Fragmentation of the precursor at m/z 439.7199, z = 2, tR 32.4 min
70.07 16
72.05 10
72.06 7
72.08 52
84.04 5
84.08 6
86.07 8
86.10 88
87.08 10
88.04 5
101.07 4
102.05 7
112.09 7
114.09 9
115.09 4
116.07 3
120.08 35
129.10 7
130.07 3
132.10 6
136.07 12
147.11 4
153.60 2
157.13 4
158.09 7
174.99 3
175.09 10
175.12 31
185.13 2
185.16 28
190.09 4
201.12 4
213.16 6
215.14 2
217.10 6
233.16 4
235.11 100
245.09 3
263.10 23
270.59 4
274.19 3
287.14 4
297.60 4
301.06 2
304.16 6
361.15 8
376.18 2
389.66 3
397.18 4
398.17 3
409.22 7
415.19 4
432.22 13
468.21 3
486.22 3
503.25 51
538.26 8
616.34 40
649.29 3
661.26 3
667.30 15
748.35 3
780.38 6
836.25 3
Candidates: {"DFLAQER": "confident"}
Molecular formula: C38H59N11O13
Theoretical neutral mass: 877.4294 Da
Bonds covered: 5 of 6
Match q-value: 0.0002
Taxon: Nitrospira moscoviensis
Order not shown by the fragments: D1-F2
Peaks accounted for: 84.04 imm. E-H2O; 86.10 imm. L/I; 88.04 a1; 101.07 imm. Q; 102.05 imm. E; 112.09 imm. R-NH3; 120.08 imm. F; 157.13 int. LA-CO; 158.09 y1-NH3; 175.12 y1; 185.13 int. LA; 235.11 a2; 245.09 b2-H2O; 263.10 b2; 287.14 y2-NH3; 304.16 y2; 376.18 b3; 415.19 y3-NH3; 432.22 y3; 486.22 y4-NH3; 503.25 y4; 616.34 y5

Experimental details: The biological source of the sample is Nitrospira moscoviensis. Sample details: run type: fraction series; strain: M-1; genome: NZ_CP011801.1; material: cells; medium: NOB mineral salts medium with nitrite; setting: membrane bioreactor, steady state; extract: soluble protein fraction, high pH reversed-phase fractionated; fraction: high pH fraction 2. The digesting enzyme was trypsin. The mass spectrometer used for acquisition was Q Exactive.